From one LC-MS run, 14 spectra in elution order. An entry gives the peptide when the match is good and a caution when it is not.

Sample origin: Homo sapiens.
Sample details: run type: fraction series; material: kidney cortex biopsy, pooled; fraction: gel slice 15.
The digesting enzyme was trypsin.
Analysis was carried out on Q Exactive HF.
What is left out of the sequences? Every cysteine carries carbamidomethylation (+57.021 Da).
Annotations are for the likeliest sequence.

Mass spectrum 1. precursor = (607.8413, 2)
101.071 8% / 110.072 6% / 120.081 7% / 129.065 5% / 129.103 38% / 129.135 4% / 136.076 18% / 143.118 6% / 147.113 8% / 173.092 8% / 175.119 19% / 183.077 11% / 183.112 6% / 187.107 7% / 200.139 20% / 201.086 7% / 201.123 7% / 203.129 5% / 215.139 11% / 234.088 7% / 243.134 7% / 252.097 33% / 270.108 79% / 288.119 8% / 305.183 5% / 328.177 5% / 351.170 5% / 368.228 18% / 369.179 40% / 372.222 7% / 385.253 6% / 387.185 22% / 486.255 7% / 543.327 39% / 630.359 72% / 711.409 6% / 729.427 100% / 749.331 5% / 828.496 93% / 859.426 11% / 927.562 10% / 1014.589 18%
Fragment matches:
  173.092 a2
  175.119 y1
  183.077 b2-H2O
  187.107 internal SV
  201.086 b2
  270.108 b3-H2O
  288.119 b3
  368.228 y3-NH3
  369.179 b4-H2O
  385.253 y3
  387.185 b4
  486.255 b5
  543.327 y5
  630.359 y6
  711.409 y7-H2O
  729.427 y7
  828.496 y8
  927.562 y9
  1014.589 y10
Call: [+42.0106]-ASSVVVSGTPIR
ID confidence: strong, 85%
Theoretical neutral mass: 1213.6667 Da | Intensity explained: 71% | From protein: Fumarylacetoacetase (FAH, P16930)

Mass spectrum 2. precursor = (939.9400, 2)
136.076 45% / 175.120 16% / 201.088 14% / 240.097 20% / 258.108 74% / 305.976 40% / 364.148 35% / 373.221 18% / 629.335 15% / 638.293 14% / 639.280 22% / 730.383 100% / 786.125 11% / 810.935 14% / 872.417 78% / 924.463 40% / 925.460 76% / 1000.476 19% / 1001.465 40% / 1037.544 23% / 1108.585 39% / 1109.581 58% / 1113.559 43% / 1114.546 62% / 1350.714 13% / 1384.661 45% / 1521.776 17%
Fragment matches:
  136.076 immonium Y
  175.120 y1
  201.088 b2
  364.148 b3
  373.221 y3
  629.335 y6
  872.417 y9
  1001.465 y10
  1114.546 y11
  1384.661 y14
Call: EAYMGNVLQ[+0.9840]GGEGQAPTR
ID confidence: weak, 55%
Next best: EAYMGN[+0.9840]VLQGGEGQAPTR (weak, 40%)
From protein: Acetyl-CoA acetyltransferase, mitochondrial (ACAT1, P24752)

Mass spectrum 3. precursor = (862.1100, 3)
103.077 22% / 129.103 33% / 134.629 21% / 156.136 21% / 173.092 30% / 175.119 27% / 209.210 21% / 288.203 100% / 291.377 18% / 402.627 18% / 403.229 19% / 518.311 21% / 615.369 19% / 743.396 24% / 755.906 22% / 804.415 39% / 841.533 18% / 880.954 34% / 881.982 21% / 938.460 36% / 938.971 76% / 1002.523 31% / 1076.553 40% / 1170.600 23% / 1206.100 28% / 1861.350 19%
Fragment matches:
  173.092 b2
  175.119 y1
  288.203 y2
  518.311 y4
  880.954 y15^2
  938.460 y16^2
  1002.523 y17^2
Call: TAASTFKDFELASAQQRPDMVLR at M+2
ID confidence: moderate, 65%
Next best: TAASTFKDFELASAQ[+0.9840]QRPDMVLR at M+1 (very weak, 10%); TAASTFKDFELASAQQ[+0.9840]RPDMVLR at M+1 (very weak, 10%)
From protein: TBC1 domain family member 20 (TBC1D20, Q96BZ9)

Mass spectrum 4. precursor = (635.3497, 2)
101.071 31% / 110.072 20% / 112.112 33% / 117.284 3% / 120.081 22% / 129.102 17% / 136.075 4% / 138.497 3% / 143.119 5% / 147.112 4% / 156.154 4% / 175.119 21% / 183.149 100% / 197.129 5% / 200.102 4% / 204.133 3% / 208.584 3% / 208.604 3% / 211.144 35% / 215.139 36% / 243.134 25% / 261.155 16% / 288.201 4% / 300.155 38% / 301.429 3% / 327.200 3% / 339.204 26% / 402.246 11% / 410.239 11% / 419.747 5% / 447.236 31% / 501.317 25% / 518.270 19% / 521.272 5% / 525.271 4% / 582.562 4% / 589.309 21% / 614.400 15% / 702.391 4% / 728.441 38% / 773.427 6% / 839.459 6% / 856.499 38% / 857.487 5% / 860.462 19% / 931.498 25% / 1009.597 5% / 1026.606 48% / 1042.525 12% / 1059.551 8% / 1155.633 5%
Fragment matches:
  101.071 immonium Q
  129.102 y1-H2O
  147.112 y1
  183.149 a2
  200.102 internal QA
  204.133 y2
  211.144 b2
  261.155 y3
  327.200 internal ALAA
  339.204 b3
  410.239 b4
  447.236 y4
  518.270 y5
  521.272 y11-H2O^2
  589.309 y6
  702.391 y7
  773.427 y8
  860.462 y9
  931.498 y10
  1042.525 y11-NH3
  1059.551 y11
Call: [+26.0157]-ALQASALAAWGGK
ID confidence: moderate, 80%

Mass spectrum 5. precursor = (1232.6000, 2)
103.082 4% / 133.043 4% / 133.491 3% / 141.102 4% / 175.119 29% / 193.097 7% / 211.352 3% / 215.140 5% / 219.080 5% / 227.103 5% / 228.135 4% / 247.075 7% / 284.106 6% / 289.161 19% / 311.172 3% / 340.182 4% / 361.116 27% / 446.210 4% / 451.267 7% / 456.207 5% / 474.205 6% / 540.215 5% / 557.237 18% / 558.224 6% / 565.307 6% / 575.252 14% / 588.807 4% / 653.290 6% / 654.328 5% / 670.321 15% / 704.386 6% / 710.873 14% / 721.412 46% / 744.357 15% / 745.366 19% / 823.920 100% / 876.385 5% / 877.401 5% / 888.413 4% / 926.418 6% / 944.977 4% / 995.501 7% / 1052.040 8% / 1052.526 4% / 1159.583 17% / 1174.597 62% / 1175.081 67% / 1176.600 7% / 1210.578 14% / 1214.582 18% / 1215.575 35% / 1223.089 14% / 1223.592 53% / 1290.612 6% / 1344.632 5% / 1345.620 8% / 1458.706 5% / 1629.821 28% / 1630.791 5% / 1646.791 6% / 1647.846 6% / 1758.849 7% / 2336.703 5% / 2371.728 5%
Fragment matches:
  175.119 y1
  215.140 internal LT
  219.080 a2
  227.103 internal EP
  228.135 internal NL
  247.075 b2
  361.116 b3
  446.210 a4
  451.267 y3
  456.207 internal PAATD
  474.205 b4
  557.237 b5-H2O
  558.224 b5-NH3
  575.252 b5
  588.807 y10^2
  654.328 y11^2
  670.321 b6-H2O
  704.386 y5-NH3
  710.873 y12^2
  721.412 y5
  823.920 y14^2
  944.977 y16^2
  995.501 y17^2
  1052.040 y18^2
  1159.583 y10-NH3
  1174.597 y20^2
  1176.600 y10
  1223.089 parent-H2O^2
  1223.592 parent-NH3^2
  1290.612 y11-NH3
  1629.821 y14-NH3
  1758.849 y15-NH3
Call: DMNLTLEPEIMPAATDNRYIR at M+1
ID confidence: very strong, 99%
Theoretical neutral mass: 2462.1934 Da | Intensity explained: 64% | From protein: Aminoacylase-1 (ACY1, Q03154)

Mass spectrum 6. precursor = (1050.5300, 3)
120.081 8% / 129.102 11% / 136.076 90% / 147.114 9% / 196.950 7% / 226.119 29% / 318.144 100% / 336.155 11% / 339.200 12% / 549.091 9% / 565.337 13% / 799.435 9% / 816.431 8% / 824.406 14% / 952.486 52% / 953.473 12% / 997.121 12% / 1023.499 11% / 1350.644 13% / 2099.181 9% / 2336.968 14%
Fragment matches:
  120.081 immonium F
  129.102 y1-H2O
  136.076 immonium Y
  147.114 y1
  226.119 internal PQ
  318.144 b3-H2O
  336.155 b3
  339.200 internal LPQ
  565.337 y5
  824.406 y8
  952.486 y10
  1023.499 y11
  1350.644 y26^2
Call: ATYLPQLTTEKVGSFCLSEAGAGSDSFALK at M+1
ID confidence: weak, 60%

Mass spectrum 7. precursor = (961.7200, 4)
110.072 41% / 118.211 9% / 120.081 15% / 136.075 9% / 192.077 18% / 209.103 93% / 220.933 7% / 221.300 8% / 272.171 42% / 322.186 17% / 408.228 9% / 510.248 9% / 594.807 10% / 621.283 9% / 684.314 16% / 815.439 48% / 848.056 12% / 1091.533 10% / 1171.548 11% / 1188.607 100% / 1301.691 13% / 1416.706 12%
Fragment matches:
  110.072 immonium H
  120.081 immonium F
  136.075 immonium Y
  209.103 b2
  272.171 y2
  322.186 b3
  408.228 y7^2
  594.807 y10^2
  684.314 b6
  815.439 y7
  1091.533 y9
  1188.607 y10
  1301.691 y11
  1416.706 y12
Call: AHLM[+15.9949]SQPLAYHTPDCNKQGFIDLPEFPFGLEPR at M+2
ID confidence: moderate, 75%
Next best: AHLM[+15.9949]SQPLAYHTPDCN[+0.9840]KQGFIDLPEFPFGLEPR at M+1 (very weak, 10%)
From protein: Betaine--homocysteine S-methyltransferase 1 (BHMT, Q93088)

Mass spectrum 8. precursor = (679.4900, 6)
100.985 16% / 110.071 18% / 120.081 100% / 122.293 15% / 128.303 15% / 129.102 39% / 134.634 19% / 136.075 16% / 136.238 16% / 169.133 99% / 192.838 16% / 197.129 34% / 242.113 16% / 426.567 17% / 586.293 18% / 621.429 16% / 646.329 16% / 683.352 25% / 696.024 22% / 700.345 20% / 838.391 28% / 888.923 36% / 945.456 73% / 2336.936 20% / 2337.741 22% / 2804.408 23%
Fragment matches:
  110.071 immonium H
  120.081 immonium F
  169.133 internal PV-CO
  197.129 internal PV
  586.293 y9^2
  683.352 y5
  696.024 y17^3
  700.345 y11^2
  838.391 y13^2
  888.923 y14^2
  945.456 y15^2
Call: TKAEWCQIFDGTDACVTPVLTFEEVVHHDHNKER at M+3
ID confidence: weak, 55%

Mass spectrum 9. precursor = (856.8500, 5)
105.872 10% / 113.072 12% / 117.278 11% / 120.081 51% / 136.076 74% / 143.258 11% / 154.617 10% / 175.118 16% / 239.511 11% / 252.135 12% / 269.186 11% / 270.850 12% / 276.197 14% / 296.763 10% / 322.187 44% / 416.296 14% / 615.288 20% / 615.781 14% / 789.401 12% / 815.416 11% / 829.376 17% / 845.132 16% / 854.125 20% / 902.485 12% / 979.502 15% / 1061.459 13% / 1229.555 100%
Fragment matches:
  120.081 immonium F
  136.076 immonium Y
  175.118 y1
  322.187 y2
  615.288 y11^2
  789.401 b15^2
  829.376 y7
  854.125 b25^3
  979.502 b28^3
  1061.459 y9
  1229.555 y11
Call: LQSNPHLKEGSVTSVNLTKLEGGVAYNVIPATMSASFDFR at M+2
ID confidence: weak, 45%
Next best: LQSNPHLKEGSVTSVNLTKLEGGVAYN[+0.9840]VIPATMSASFDFR at M+1 (very weak, 5%)

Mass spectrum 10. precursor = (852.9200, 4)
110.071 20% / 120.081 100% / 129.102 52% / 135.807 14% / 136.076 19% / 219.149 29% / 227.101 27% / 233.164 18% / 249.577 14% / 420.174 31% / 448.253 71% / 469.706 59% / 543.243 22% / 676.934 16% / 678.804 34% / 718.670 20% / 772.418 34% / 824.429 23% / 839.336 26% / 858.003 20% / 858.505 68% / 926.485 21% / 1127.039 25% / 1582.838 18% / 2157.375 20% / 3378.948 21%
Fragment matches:
  110.071 immonium H
  120.081 immonium F
  129.102 y1-H2O
  227.101 internal PE
  420.174 b7^2
  448.253 y4
  469.706 b8^2
  543.243 b9^2
  678.804 b12^2
  824.429 y8
  839.336 b7
Call: DTSNHFHVFVGDLSPEITTEDIKSAFAPFGK at M+2
ID confidence: weak, 60%

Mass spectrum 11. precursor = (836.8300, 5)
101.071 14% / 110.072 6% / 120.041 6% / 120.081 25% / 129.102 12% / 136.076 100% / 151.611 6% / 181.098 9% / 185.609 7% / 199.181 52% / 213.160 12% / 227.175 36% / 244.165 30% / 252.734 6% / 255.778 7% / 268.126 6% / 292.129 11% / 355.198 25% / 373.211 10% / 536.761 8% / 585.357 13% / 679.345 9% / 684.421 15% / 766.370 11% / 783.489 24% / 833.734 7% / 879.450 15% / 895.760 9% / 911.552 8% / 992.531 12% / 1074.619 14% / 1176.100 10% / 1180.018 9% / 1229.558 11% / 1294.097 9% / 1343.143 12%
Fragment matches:
  101.071 immonium Q
  110.072 immonium H
  120.081 immonium F
  129.102 y1-H2O
  136.076 immonium Y
  199.181 a2
  213.160 internal LV
  227.175 b2
  244.165 y2
  292.129 internal QY
  355.198 y3-H2O
  373.211 y3
  585.357 y5
  684.421 y6
  783.489 y7
  911.552 y8
  1074.619 y9
  1176.100 b19^2
Call: ILVLDDTNHERERLEQLFEM[+15.9949]ADQYQYQVVLVEPK at M+3
ID confidence: moderate, 75%
Next best: ILVLDDTN[+0.9840]HERERLEQLFEM[+15.9949]ADQYQYQVVLVEPK at M+2 (very weak, 5%)
From protein: 2',3'-cyclic-nucleotide 3'-phosphodiesterase (CNP, P09543)

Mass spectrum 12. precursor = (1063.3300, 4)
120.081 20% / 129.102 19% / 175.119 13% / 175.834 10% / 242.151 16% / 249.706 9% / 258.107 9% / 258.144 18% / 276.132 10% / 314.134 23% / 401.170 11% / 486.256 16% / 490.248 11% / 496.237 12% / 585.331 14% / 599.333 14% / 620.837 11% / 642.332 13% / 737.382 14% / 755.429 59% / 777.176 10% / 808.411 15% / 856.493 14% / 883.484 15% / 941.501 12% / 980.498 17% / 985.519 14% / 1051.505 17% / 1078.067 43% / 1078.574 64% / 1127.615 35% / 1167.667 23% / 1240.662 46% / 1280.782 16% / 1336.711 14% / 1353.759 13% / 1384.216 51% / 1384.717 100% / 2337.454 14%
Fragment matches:
  175.119 y1
  242.151 internal IQ
  258.144 b3
  314.134 internal PDT
  486.256 b5
  585.331 b11^2
  599.333 b6
  620.837 b12^2
  755.429 y7
  856.493 b8
  883.484 y8
  941.501 b18^2
  1078.067 y20^2
  1078.574 y20^2+i
  1127.615 y21^2
  1167.667 y11
  1240.662 b12
  1280.782 y12
  1336.711 b13-NH3
  1353.759 b13
  1384.216 y26^2
  1384.717 y26^2+i
Call: SGIIDLKELEAAIQPDTSLVSVMTVNNEIGVKQPIAEIGR at M+2
ID confidence: weak, 40%
Next best: SGIIDLKELEAAIQPDTSLVSVMTVN[+0.9840]NEIGVKQPIAEIGR at M+1 (very weak, 25%); SGIIDLKELEAAIQPDTSLVSVMTVNN[+0.9840]EIGVKQPIAEIGR at M+1 (very weak, 20%)
From protein: Cysteine desulfurase (NFS1, Q9Y697)

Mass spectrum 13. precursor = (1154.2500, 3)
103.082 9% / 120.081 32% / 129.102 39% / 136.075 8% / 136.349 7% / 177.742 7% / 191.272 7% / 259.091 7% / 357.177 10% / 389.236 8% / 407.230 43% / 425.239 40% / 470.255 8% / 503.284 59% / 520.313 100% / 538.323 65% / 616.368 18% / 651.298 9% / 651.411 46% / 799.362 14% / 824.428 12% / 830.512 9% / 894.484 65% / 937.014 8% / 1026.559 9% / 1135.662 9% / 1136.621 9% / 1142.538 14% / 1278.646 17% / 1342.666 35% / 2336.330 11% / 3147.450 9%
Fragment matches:
  120.081 immonium F
  129.102 y1-H2O
  799.362 y7
  824.428 b15^2
  1026.559 b9
  1142.538 y10
  1342.666 y12
Call: AKLDNNKELAFFANALEEVSIETIEAGFM[+15.9949]TK at M+1
ID confidence: weak, 60%

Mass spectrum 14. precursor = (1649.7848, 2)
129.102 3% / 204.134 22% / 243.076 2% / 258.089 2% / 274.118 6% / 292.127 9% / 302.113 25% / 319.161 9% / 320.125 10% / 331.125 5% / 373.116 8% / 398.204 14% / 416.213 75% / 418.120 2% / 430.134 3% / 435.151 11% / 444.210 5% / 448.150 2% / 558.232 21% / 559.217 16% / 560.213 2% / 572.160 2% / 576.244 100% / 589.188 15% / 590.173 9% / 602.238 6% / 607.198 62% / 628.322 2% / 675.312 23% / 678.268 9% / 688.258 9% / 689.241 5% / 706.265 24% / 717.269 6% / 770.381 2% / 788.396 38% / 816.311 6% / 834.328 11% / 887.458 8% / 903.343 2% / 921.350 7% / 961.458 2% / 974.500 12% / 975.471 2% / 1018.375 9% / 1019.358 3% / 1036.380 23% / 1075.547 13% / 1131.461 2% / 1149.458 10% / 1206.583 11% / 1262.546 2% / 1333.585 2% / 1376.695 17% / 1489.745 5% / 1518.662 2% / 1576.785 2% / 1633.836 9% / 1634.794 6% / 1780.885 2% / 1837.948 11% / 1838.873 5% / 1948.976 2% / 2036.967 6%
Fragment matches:
  129.102 y1-H2O
  204.134 y2
  258.089 internal CP
  292.127 a2
  302.113 b2-H2O
  319.161 y3
  320.125 b2
  331.125 internal QSD
  373.116 internal CPD
  398.204 y4-H2O
  416.213 y4
  418.120 b3-NH3
  435.151 b3
  444.210 internal QSDI
  558.232 y5-H2O
  559.217 y5-NH3
  576.244 y5
  589.188 b5-H2O
  590.173 b5-NH3
  607.198 b5
  675.312 y6
  678.268 a6
  688.258 b6-H2O
  689.241 b6-NH3
  706.265 b6
  770.381 y7-H2O
  788.396 y7
  816.311 b7-H2O
  834.328 b7
  887.458 y8
  903.343 b8-H2O
  921.350 b8
  974.500 y9
  1018.375 b9-H2O
  1019.358 b9-NH3
  1036.380 b9
  1075.547 y10
  1131.461 b10-H2O
  1149.458 b10
  1206.583 y11
  1262.546 b11
  1333.585 b12
  1376.695 y13
  1518.662 b14
  1576.785 y15
  1633.836 y16
  1780.885 y17
  1837.948 y18
  1948.976 y19-NH3
Call: [+42.0106]-NYDGDVQSDILAQGFGSLGLMTSVLVCPDGK
ID confidence: strong, 85%
Theoretical neutral mass: 3297.5533 Da | Intensity explained: 92% | From protein: Isocitrate dehydrogenase [NADP], mitochondrial (IDH2, P48735)